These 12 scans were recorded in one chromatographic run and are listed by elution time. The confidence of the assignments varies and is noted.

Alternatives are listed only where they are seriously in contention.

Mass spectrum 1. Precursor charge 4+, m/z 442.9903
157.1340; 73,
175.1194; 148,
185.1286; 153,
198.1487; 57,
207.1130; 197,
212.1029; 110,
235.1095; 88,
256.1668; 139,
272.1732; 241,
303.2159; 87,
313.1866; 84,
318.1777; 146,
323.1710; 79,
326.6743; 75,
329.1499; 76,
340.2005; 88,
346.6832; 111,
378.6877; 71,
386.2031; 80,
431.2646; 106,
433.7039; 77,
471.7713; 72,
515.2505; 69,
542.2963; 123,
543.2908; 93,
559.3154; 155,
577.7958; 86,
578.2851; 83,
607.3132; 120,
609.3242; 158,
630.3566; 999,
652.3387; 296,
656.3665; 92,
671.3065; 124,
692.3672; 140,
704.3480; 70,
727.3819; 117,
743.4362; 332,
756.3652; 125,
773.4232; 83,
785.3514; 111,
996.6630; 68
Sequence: none found
Measured neutral mass: 1767.932 Da

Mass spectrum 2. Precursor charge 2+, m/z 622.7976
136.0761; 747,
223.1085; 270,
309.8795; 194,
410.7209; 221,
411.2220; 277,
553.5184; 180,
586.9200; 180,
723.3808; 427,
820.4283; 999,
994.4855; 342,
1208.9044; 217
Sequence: unidentified
Measured neutral mass: 1243.581 Da

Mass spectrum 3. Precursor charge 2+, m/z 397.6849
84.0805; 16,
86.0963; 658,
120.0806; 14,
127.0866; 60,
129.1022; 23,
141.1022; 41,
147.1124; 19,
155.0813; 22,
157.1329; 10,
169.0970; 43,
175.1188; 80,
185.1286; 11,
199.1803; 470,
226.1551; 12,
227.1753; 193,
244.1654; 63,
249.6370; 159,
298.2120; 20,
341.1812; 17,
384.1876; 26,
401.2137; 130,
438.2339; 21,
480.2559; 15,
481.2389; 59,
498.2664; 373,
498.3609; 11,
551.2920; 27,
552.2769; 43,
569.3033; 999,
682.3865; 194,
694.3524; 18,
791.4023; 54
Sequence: no confident match
Measured neutral mass: 793.355 Da
Part of the spectrum fits: IIAPPER, 2+, precursor 398.24. Ions: 175.1188: y1, 227.1753: b2, 298.2120: b3, 401.2137: y3, 498.2664: y4, 569.3033: y5, 682.3865: y6

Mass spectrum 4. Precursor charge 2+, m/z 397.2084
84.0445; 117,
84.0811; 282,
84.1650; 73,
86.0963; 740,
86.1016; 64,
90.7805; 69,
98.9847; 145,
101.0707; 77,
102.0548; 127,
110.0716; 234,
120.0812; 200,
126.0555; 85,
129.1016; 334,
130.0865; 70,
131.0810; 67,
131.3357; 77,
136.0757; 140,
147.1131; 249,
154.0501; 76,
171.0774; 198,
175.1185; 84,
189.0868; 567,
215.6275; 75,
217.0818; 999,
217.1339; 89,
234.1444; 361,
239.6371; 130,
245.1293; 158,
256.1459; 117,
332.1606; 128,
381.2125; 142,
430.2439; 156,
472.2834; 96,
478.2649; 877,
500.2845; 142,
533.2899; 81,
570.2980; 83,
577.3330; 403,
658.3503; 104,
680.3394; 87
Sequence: ESPVFSK
Certainty: tentative
Measured neutral mass: 792.402 Da
Matched peaks: 84.0445: imm. E-H2O, 84.0811: imm. K-NH3, 102.0548: a1, 120.0812: imm. F, 129.1016: y1-H2O, 130.0865: y1-NH3, 147.1131: y1, 189.0868: a2, 217.0818: b2, 234.1444: y2, 381.2125: y3, 577.3330: y5

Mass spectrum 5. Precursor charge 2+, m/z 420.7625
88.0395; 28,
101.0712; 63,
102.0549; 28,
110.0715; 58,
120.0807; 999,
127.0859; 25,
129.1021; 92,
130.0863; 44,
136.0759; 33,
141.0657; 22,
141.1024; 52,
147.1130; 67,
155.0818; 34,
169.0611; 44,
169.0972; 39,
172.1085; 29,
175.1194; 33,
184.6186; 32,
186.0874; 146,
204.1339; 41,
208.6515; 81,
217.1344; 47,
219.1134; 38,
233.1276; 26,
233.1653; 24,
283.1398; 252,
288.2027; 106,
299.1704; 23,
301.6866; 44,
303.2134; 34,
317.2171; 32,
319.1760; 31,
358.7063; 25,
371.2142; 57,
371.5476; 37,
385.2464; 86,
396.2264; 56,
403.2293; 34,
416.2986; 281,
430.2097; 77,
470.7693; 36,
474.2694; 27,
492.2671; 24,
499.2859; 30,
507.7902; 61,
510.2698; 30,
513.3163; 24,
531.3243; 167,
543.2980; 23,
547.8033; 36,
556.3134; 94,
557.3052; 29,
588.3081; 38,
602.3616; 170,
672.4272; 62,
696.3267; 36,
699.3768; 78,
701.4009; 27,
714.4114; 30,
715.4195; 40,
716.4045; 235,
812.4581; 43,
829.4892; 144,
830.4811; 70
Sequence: APEIIIGK
Certainty: leaning
Measured neutral mass: 839.510 Da
Matched peaks: 102.0549: imm. E, 129.1021: y1-H2O, 130.0863: y1-NH3, 141.1024: a2, 147.1130: y1, 169.0972: b2, 204.1339: y2, 317.2171: y3, 385.2464: y7(2+), 672.4272: y6
Probably mixed in: FPGQLNADLRK, 3+, precursor 420.23. Ions: 303.2134: y2, 416.2986: y3, 430.2097: b4, 531.3243: y4, 602.3616: y5, 716.4045: y6, 829.4892: y7

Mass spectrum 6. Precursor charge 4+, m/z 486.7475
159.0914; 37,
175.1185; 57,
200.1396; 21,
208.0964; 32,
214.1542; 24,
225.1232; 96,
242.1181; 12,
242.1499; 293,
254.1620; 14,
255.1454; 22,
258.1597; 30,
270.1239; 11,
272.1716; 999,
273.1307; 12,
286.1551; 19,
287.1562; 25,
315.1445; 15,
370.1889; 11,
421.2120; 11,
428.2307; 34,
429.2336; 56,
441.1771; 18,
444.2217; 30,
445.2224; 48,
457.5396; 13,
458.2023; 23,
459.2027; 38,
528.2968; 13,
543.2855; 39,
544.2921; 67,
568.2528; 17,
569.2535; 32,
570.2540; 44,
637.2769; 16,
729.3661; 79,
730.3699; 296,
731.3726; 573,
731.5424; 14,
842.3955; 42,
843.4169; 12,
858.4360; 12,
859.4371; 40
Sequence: unidentified
Measured neutral mass: 1942.961 Da

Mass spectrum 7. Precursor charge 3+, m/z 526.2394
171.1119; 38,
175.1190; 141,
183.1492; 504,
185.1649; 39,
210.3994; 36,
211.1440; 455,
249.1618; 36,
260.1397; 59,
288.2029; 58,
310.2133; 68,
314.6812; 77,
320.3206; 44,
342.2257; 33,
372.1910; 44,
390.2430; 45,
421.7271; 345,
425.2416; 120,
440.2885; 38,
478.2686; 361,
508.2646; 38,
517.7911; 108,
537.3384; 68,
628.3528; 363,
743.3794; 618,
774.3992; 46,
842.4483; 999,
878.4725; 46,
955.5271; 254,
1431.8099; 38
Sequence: unknown
Measured neutral mass: 1575.696 Da

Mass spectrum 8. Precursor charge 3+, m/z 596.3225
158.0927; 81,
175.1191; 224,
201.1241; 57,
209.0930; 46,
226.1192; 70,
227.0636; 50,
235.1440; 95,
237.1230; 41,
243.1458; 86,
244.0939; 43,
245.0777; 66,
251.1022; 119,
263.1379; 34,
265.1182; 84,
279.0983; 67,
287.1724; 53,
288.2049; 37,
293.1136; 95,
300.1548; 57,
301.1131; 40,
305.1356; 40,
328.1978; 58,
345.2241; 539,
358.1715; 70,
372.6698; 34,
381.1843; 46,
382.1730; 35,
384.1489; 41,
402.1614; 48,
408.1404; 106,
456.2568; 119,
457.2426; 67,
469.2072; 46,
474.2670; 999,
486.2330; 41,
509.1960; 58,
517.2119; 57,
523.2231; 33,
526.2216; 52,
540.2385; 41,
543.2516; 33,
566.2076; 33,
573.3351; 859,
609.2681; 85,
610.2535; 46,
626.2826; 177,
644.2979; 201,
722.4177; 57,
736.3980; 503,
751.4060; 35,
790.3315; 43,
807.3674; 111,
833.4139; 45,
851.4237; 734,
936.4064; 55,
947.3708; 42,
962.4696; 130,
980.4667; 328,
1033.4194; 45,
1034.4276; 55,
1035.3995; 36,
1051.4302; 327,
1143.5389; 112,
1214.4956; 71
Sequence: unknown
Measured neutral mass: 1785.946 Da
Part of the spectrum fits: NKDQGTYEDYVEGLR, 3+, precursor 596.28. Ions: 175.1191: y1, 243.1458: b2, 288.2049: y2, 345.2241: y3, 358.1715: b3, 474.2670: y4, 486.2330: b4, 543.2516: b5, 573.3351: y5, 644.2979: b6, 736.3980: y6, 807.3674: b7, 851.4237: y7, 936.4064: b8, 980.4667: y8, 1051.4302: b9, 1143.5389: y9, 1214.4956: b10

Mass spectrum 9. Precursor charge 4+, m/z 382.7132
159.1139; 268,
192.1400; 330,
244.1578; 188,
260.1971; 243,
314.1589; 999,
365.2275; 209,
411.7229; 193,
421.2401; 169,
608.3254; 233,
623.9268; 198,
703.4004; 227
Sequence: LAQFVEHWKELK
Certainty: leaning
Measured neutral mass: 1526.824 Da
Matched peaks: 260.1971: y2, 608.3254: y9(2+), 703.4004: y5

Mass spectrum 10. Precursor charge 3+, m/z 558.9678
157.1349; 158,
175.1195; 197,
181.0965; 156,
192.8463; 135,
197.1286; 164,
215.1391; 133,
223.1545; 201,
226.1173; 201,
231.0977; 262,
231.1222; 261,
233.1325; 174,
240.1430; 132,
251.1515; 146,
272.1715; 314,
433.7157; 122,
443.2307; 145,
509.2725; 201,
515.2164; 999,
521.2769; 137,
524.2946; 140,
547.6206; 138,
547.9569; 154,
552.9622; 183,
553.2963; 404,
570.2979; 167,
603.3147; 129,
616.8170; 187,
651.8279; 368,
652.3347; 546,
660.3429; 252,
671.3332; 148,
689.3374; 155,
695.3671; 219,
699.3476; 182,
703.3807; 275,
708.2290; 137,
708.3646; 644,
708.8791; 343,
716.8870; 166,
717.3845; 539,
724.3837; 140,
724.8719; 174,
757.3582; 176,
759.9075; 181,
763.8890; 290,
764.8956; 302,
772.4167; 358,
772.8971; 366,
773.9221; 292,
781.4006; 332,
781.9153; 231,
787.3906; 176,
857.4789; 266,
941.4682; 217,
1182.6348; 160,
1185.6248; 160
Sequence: no confident match
Measured neutral mass: 1673.882 Da

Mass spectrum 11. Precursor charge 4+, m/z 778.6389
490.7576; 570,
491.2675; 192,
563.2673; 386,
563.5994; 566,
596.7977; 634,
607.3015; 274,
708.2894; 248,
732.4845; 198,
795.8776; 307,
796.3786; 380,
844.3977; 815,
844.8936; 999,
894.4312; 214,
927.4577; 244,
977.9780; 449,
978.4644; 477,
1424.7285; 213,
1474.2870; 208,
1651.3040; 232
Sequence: IPAYFITVHDPAVPPGEDPDGRYWVSGR
Certainty: tentative
Measured neutral mass: 3110.526 Da
Matched peaks: 490.7576: y8(2+), 563.2673: y15(3+), 563.5994: y15(3+) isotope, 596.7977: y10(2+), 795.8776: y14(2+), 796.3786: y14(2+) isotope, 844.3977: y15(2+), 844.8936: y15(2+) isotope, 977.9780: y18(2+)

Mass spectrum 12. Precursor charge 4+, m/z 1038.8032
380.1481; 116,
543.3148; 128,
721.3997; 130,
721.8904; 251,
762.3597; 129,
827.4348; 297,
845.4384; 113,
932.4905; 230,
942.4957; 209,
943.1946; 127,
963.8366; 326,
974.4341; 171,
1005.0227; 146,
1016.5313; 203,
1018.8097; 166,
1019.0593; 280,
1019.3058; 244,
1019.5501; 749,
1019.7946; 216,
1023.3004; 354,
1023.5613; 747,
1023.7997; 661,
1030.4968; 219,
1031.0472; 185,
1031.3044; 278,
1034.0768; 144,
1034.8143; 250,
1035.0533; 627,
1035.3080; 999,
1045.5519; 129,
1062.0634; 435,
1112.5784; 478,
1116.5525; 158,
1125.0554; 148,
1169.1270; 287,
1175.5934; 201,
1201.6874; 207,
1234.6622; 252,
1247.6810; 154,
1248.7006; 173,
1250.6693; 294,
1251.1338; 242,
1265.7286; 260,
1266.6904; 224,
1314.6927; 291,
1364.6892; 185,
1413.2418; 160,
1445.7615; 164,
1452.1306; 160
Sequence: none found
Measured neutral mass: 4151.184 Da

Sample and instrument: Source organism: Mus musculus. The peptides result from digestion with trypsin. Instrument = Orbitrap Exploris 480; fragmentation = HCD.